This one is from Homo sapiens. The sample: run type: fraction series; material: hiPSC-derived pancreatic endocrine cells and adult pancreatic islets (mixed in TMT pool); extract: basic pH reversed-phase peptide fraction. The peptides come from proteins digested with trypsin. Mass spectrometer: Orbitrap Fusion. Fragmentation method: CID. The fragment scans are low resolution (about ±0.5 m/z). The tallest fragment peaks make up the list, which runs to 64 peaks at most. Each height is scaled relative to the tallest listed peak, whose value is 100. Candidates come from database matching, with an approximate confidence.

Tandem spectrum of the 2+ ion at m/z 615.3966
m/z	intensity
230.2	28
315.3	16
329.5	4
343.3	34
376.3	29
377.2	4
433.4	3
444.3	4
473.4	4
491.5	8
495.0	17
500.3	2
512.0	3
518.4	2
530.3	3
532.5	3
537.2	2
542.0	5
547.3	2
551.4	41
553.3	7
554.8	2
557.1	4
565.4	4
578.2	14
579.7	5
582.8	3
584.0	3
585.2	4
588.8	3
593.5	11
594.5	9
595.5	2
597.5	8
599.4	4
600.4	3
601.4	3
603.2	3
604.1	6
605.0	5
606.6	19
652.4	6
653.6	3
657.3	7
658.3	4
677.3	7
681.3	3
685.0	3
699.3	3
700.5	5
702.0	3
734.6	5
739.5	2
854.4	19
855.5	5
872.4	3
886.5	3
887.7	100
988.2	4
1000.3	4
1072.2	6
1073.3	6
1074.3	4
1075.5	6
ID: (tmt)-LPLVSDK(tmt) (98%)
Chemical formula: C51[13C]8H102N10[15N]2O15
Bond coverage: 5 of 6
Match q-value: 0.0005
Protein match: GREB1-like protein (GREB1L, Q9C091)
Protein positions: 1504-1510
Observed mass: 1228.779 Da
Marked peaks:
  315.3 a1+
  343.3 b1+
  376.3 y1+
  377.2 y1+ M+1
  473.4 y2-H2O+
  553.3 b3+
  578.2 y3+
  606.6 precursor-H2O++
  652.4 b4+
  653.6 b4+ M+1
  677.3 y4+
  739.5 b5+
  854.4 b6+
  855.5 b6+ M+1
  887.7 y6+